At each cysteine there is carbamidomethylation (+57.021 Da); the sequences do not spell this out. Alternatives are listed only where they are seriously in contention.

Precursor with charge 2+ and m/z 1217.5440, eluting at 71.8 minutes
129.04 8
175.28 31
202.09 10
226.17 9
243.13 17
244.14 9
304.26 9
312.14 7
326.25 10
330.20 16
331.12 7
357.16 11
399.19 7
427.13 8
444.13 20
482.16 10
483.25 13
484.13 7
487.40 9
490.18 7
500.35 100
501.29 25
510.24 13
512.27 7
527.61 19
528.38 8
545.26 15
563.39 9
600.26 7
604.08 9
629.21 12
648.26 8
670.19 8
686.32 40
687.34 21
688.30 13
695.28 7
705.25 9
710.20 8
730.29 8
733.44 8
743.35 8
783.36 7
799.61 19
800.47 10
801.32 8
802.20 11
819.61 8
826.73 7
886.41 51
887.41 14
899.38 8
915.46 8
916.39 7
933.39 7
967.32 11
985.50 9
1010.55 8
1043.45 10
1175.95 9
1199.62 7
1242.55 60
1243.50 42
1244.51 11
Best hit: SNQNTCIN[+0.9840]QMPCVSLGEPVER (high)
Calculated monoisotopic mass: 2433.0723 Da | Explained intensity: 59% | Backbone bonds with an ion: 15 of 20 | Observed mass: 2433.073 Da
Identified fragments:
mz,ion
175.28,y1
202.09,b2
304.26,y2
312.14,b3-H2O
330.20,b3
427.13,b4-NH3
444.13,b4
483.25,y4-NH3
500.35,y4
501.29,y4 isotope
545.26,b5
629.21,y5
686.32,y6
705.25,b6
799.61,y7
800.47,y7 isotope
886.41,y8
887.41,y8 isotope
915.46,b8-H2O
933.39,b8
985.50,y9
1043.45,b9-H2O
1242.55,y11
1243.50,y11 isotope

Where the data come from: This one is from Salmonella phage SPN3US. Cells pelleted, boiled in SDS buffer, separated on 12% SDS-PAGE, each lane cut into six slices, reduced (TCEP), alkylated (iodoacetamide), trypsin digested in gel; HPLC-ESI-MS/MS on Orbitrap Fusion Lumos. Recorded for this sample: material: cells; medium: M9CA medium with glucose. Protease for the digest: trypsin. The experiment used Orbitrap Fusion Lumos as its mass spectrometer. Fragment m/z values are accurate only to about 0.5.